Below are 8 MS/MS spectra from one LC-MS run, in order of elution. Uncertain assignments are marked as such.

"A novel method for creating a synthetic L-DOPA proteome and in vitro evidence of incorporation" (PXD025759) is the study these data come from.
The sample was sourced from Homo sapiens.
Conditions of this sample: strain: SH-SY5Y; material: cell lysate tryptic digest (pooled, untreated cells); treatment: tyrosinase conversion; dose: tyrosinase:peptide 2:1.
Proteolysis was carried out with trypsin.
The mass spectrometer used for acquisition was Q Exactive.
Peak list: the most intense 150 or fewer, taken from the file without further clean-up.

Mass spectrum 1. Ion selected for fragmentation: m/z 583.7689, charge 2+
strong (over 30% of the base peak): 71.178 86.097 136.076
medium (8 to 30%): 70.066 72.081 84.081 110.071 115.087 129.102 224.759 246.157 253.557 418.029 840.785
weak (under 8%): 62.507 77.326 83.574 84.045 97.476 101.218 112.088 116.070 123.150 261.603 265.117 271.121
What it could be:
1. KSSPEM[Oxidation]EDAR isolated at M+1, 35%
Peak annotations: [(246.157, "y2"), (70.066, "immonium P"), (84.081, "immonium K-NH3"), (112.088, "immonium R-NH3"), (84.045, "immonium E-H2O")]

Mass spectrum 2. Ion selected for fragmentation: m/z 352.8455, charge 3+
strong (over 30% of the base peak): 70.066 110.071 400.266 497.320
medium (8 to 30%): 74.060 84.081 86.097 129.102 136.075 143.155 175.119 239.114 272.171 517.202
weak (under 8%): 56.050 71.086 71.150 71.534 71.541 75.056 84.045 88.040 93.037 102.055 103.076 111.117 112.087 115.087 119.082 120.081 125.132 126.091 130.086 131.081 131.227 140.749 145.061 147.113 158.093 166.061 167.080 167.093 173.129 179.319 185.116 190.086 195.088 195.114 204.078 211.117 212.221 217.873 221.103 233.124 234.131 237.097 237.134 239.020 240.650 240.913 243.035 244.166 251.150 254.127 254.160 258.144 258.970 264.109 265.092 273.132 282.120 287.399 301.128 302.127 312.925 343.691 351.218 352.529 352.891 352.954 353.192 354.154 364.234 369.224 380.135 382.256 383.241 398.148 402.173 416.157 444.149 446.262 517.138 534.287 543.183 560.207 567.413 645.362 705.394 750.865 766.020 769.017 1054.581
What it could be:
1. [Carbamyl]-THYDPPRK, 90%
Explained intensity: 68%; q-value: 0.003
Peak annotations: [(70.066, "immonium P"), (497.320, "y4"), (400.266, "y3"), (110.071, "immonium H"), (84.081, "immonium K-NH3"), (129.102, "y1-H2O"), (74.060, "y1²⁺"), (136.075, "immonium Y"), (282.120, "b2"), (416.157, "int(HYD)"), (147.113, "y1"), (301.128, "int(HY)"), (130.086, "y1-NH3"), (254.160, "int(PR)"), (264.109, "b2-H2O"), (560.207, "b4"), (88.040, "immonium D"), (112.087, "immonium R-NH3"), (382.256, "y3-H2O"), (273.132, "int(HY-CO)"), (383.241, "y3-NH3"), (240.650, "y4-NH3²⁺"), (145.061, "b1"), (254.127, "a2"), (195.114, "int(PP)")]

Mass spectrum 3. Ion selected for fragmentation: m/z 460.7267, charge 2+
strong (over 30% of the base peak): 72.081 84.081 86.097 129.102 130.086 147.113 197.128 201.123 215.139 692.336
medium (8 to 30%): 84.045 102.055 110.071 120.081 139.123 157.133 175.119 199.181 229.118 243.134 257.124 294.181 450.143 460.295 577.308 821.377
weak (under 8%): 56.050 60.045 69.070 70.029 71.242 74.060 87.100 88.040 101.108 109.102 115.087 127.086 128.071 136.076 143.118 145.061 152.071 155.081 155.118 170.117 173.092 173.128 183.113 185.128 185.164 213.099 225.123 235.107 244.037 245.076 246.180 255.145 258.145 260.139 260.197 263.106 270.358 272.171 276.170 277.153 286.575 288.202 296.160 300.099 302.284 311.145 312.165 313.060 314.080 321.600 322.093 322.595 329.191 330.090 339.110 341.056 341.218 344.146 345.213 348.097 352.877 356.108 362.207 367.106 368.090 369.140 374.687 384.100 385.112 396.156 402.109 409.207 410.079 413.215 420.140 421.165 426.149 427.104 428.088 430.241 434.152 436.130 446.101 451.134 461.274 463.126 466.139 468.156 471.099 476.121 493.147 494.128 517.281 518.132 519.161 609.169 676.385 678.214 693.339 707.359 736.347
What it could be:
1. VEDFTGPR, 90%
Explained intensity: 28%; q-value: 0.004; Protein's organism: Homo sapiens
Peak annotations: [(72.081, "immonium V"), (201.123, "a2"), (692.336, "y6"), (120.081, "immonium F"), (102.055, "immonium E"), (577.308, "y5"), (84.045, "immonium E-H2O"), (175.119, "y1"), (229.118, "b2"), (821.377, "y7"), (430.241, "y4"), (74.060, "immonium T"), (329.191, "y3"), (344.146, "b3"), (255.145, "y2-NH3"), (88.040, "immonium D"), (413.215, "y4-NH3"), (312.165, "y3-NH3"), (272.171, "y2"), (693.339, "y6 iso1")]

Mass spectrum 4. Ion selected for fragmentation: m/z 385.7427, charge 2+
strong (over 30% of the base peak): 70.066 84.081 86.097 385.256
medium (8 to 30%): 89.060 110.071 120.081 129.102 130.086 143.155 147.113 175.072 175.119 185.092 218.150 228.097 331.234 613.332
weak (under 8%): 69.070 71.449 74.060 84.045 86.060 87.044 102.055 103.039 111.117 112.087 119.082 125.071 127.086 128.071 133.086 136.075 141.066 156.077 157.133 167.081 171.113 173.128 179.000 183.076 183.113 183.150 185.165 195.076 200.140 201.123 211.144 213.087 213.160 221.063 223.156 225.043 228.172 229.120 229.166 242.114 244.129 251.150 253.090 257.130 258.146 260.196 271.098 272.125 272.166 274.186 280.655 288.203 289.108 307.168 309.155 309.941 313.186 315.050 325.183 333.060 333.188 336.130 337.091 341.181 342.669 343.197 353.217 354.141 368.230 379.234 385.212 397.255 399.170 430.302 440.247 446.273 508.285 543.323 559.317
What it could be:
1. [Carbamyl]-SIPVLAK, 25%
2. [Carbamyl]-SLPVLAK, 25%
3. PLTQLAK, 10%
Peak annotations, taking the likeliest candidate: [(70.066, "immonium P"), (86.097, "immonium L/I"), (84.081, "immonium K-NH3"), (129.102, "y1-H2O"), (147.113, "y1"), (130.086, "y1-NH3"), (218.150, "y2"), (331.234, "y3"), (341.181, "b3"), (244.129, "b2"), (440.247, "b4"), (201.123, "y2-NH3"), (200.140, "y2-H2O"), (313.186, "a3"), (430.302, "y4")]

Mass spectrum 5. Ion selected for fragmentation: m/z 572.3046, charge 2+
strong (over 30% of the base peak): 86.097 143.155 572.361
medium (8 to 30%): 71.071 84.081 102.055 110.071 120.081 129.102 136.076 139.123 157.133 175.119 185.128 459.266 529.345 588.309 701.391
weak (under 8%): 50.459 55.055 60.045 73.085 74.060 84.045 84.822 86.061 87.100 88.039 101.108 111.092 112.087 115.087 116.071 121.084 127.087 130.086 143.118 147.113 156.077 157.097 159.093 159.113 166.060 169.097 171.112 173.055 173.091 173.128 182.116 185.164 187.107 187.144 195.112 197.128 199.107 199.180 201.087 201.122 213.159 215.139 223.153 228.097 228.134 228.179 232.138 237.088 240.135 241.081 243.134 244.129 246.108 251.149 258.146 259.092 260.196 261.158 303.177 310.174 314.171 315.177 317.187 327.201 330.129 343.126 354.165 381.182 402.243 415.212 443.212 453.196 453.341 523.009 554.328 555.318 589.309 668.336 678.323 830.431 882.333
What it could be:
1. LAEELEGVAGR, 99%
Explained intensity: 53%; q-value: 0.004; Protein's organism: Homo sapiens
Peak annotations: [(86.097, "immonium L/I"), (459.266, "y5"), (157.133, "a2"), (185.128, "b2"), (588.309, "y6"), (102.055, "immonium E"), (129.102, "int(GV-CO)"), (175.119, "y1"), (701.391, "y7"), (303.177, "y3"), (84.045, "immonium E-H2O"), (215.139, "int(EL-CO)"), (201.087, "int(AE)"), (243.134, "int(EL)"), (330.129, "int(AEE)"), (232.138, "y2"), (314.171, "b3"), (830.431, "y8"), (259.092, "int(EE)"), (315.177, "b3 iso1"), (241.081, "int(EE-H2O)"), (143.118, "int(VA-CO)"), (171.112, "int(VA)"), (443.212, "b4"), (112.087, "immonium R-NH3"), (402.243, "y4"), (173.091, "int(AE-CO)"), (589.309, "y6 iso1"), (228.134, "int(GVA)"), (157.097, "int(GV)"), (87.100, "immonium L/I iso1")]

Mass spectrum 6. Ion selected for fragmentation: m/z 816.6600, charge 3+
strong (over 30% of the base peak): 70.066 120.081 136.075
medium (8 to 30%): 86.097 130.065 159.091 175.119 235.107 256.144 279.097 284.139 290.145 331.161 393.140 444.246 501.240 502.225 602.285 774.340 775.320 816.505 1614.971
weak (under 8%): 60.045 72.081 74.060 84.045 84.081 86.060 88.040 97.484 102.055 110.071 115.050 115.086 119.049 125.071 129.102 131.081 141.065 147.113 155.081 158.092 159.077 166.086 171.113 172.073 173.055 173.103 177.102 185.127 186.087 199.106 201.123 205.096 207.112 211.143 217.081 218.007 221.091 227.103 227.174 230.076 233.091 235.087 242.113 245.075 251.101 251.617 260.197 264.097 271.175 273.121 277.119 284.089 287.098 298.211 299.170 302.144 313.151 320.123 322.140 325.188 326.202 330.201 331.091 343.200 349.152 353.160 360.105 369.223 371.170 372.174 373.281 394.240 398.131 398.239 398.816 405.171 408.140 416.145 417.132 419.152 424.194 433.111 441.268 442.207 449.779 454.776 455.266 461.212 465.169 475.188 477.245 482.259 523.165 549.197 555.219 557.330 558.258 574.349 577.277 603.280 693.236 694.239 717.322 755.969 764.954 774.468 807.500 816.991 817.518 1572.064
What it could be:
1. YDEN[Deamidated]GNPWSAYGGDFGDTPNDR, 70%
2. YDENGNPWSAYGGDFGDTPN[Deamidated]DR, 20%
These differ only in where the modification sits.
Protein's organism: Escherichia coli
Peak annotations, taking the likeliest candidate: [(136.075, "immonium Y"), (120.081, "immonium F"), (70.066, "immonium P"), (501.240, "y4"), (175.119, "y1"), (290.145, "y2"), (602.285, "y5"), (159.091, "immonium W"), (284.139, "int(PW)"), (279.097, "b2"), (256.144, "int(PW-CO)"), (393.140, "int(YGGD)"), (774.340, "y7"), (235.107, "int(AY)"), (207.112, "int(AY-CO)"), (230.076, "int(ND)"), (251.101, "a2"), (320.123, "int(GDF)"), (221.091, "int(YG)"), (353.160, "int(PWS-H2O)"), (102.055, "immonium E"), (442.207, "int(PWSA)"), (205.096, "int(FG)"), (287.098, "int(N[Deamidated]GN)"), (74.060, "immonium T"), (371.170, "int(PWS)"), (408.140, "b3"), (349.152, "int(AYGG)"), (523.165, "b4"), (245.075, "int(DE)"), (461.212, "y8²⁺"), (158.092, "y1-NH3"), (84.045, "immonium E-H2O"), (131.081, "int(SA-CO)"), (115.050, "int(GG)"), (717.322, "y6"), (88.040, "immonium D"), (217.081, "int(DT)"), (159.077, "int(SA)"), (60.045, "immonium S"), (360.105, "int(DEN[Deamidated])"), (173.055, "int(N[Deamidated]G)"), (172.073, "int(GN)"), (273.121, "y2-NH3"), (199.106, "int(TP)"), (141.065, "int(SA-H2O)"), (322.140, "int(SAY)"), (177.102, "int(FG-CO)"), (313.151, "int(TPN)"), (171.113, "int(TP-CO)"), (372.174, "int(PWS) iso1")]

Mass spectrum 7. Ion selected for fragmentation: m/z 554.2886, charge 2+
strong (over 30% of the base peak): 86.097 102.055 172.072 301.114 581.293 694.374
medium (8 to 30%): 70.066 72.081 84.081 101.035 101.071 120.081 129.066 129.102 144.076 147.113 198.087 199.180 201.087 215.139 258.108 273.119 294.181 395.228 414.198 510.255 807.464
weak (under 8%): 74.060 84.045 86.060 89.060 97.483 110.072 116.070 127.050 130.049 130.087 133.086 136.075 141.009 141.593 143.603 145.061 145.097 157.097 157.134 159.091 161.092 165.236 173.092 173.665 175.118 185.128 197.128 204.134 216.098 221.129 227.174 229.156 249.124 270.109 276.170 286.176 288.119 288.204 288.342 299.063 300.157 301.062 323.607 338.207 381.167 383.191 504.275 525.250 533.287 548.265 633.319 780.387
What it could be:
1. [Carbamyl]-GAEILADTFK, 90%
Explained intensity: 75%; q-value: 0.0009; Protein's organism: Homo sapiens
Peak annotations: [(86.097, "immonium L/I"), (301.114, "b3"), (172.072, "b2"), (694.374, "y6"), (581.293, "y5"), (102.055, "immonium E"), (120.081, "immonium F"), (201.087, "int(AE)"), (101.035, "b1"), (294.181, "y2"), (144.076, "a2"), (395.228, "y3"), (147.113, "y1"), (129.102, "y1-H2O"), (510.255, "y4"), (414.198, "b4"), (273.119, "a3"), (84.081, "immonium K-NH3"), (807.464, "y7"), (199.180, "int(IL-CO)"), (130.087, "y1-NH3"), (173.092, "int(AE-CO)"), (84.045, "immonium E-H2O"), (74.060, "immonium T"), (288.119, "int(ADT)"), (185.128, "int(LA)"), (227.174, "int(IL)"), (504.275, "y9²⁺"), (157.134, "int(LA-CO)"), (249.124, "int(TF)"), (276.170, "y2-H2O"), (300.157, "int(LAD)"), (221.129, "int(TF-CO)"), (270.109, "int(ADT-H2O)")]

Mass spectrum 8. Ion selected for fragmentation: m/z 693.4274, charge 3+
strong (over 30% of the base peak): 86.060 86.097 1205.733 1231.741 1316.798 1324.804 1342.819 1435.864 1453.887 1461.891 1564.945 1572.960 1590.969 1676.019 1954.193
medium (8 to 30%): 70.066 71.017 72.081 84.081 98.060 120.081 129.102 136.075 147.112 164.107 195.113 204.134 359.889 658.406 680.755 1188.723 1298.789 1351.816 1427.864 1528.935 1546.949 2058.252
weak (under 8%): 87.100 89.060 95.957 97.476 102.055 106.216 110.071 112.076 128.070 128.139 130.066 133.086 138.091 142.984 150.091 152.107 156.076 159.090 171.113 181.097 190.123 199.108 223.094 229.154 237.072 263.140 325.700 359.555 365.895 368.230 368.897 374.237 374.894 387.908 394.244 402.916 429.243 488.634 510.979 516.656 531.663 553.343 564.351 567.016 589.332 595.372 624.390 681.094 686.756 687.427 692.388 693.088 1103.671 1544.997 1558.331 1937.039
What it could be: unidentified